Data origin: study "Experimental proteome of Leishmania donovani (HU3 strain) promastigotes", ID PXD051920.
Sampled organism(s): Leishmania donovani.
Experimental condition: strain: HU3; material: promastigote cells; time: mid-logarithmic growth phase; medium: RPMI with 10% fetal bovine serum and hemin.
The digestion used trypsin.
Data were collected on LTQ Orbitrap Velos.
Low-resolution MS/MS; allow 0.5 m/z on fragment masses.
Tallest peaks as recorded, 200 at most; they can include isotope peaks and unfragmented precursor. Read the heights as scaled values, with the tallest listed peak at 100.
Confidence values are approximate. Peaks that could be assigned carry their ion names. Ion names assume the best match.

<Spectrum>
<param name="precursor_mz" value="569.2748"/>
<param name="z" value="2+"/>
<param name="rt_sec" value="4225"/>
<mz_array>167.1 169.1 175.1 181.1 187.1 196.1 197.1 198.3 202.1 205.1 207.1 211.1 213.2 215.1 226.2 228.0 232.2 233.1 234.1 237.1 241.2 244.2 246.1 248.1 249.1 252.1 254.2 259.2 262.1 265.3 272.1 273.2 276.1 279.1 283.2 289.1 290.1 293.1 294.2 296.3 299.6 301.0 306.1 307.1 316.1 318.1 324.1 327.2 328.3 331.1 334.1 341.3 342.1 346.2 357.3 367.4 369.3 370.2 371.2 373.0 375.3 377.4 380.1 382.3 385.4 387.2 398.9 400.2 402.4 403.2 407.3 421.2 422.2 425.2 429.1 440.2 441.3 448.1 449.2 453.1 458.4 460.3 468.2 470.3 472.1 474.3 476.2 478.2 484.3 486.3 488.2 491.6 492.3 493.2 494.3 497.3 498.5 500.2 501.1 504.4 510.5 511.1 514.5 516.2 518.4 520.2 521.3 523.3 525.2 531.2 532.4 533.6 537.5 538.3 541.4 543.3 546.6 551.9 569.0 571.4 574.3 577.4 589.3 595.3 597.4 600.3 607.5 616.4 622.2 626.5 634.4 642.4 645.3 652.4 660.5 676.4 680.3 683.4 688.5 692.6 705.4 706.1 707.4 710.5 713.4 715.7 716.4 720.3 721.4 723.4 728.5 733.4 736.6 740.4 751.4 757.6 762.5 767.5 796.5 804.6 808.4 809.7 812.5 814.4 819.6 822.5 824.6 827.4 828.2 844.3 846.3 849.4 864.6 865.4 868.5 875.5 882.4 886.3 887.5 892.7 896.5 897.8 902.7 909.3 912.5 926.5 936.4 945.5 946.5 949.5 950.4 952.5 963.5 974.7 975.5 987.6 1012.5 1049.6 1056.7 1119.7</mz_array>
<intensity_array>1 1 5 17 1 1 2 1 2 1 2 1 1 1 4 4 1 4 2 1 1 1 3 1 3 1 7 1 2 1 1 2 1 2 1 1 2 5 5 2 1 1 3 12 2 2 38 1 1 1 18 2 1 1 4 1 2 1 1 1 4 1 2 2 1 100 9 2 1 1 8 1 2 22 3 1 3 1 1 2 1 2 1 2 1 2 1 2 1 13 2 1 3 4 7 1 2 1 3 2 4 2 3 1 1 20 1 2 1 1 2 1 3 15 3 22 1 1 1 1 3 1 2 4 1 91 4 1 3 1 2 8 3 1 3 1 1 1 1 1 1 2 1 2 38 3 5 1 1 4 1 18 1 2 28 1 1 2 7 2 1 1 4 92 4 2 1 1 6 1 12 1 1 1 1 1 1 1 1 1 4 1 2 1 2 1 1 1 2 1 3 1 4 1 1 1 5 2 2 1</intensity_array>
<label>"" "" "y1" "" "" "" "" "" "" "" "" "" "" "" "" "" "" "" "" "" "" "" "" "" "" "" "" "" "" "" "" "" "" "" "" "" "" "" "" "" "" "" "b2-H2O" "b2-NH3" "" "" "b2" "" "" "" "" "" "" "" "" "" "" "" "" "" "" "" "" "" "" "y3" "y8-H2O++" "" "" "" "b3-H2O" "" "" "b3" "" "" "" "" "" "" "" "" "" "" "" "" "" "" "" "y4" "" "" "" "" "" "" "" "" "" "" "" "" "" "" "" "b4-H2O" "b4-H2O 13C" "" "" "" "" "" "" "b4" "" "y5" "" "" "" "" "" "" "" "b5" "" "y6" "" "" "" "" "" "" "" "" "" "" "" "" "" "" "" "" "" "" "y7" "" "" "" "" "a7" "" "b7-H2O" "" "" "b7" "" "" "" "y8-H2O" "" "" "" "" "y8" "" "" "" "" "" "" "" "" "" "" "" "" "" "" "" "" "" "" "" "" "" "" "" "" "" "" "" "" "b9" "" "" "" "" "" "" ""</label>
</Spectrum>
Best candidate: YC(cam)TLGGVPDR
Est. probability: 0.99
Modifications: carbamidomethylation on C2
Chemical formula: C48H76N14O16S
Calculated monoisotopic mass: 1136.5284 Da
Precursor error: +5.8 ppm
Share of listed intensity explained: 60%
Bond coverage: 7 of 9